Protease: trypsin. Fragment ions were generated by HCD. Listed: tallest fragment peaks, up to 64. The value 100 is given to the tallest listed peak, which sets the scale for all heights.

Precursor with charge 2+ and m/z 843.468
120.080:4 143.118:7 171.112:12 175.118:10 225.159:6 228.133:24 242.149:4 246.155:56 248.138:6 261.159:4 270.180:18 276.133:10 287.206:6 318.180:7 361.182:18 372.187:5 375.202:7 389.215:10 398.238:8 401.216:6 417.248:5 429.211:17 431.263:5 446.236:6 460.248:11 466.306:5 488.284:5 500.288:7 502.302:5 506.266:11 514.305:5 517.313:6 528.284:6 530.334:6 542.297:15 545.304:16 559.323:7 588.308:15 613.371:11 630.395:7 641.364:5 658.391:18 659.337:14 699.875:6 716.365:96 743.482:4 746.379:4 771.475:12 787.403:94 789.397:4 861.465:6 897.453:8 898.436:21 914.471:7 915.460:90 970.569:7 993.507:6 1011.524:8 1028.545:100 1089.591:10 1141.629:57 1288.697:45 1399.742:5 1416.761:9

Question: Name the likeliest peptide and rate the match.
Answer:
1) GLVQFLLQAGAQVDAR [99%]

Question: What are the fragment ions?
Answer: 120.080 [immonium F] | 143.118 [a2] | 171.112 [b2] | 175.118 [y1] | 228.133 [internal-VQ] | 242.149 [internal-LQ] | 246.155 [y2] | 248.138 [internal-QF-CO] | 261.159 [internal-FL] | 270.180 [b3] | 276.133 [internal-QF] | 361.182 [y3] | 375.202 [internal-VQF] | 389.215 [internal-QFL] | 398.238 [b4] | 460.248 [y4] | 488.284 [internal-LVQF] | 502.302 [internal-QFLL] | 506.266 [y10-NH3^2+] | 517.313 [a5] | 528.284 [b5-NH3] | 545.304 [b5] | 588.308 [y5] | 630.395 [a6] | 641.364 [b6-NH3] | 658.391 [b6] | 699.875 [y13-H2O^2+] | 716.365 [y7] | 743.482 [a7] | 771.475 [b7] | 787.403 [y8] | 897.453 [y9-H2O] | 898.436 [y9-NH3] | 915.460 [y9] | 970.569 [b9] | 1011.524 [y10-NH3] | 1028.545 [y10] | 1141.629 [y11] | 1288.697 [y12] | 1416.761 [y13]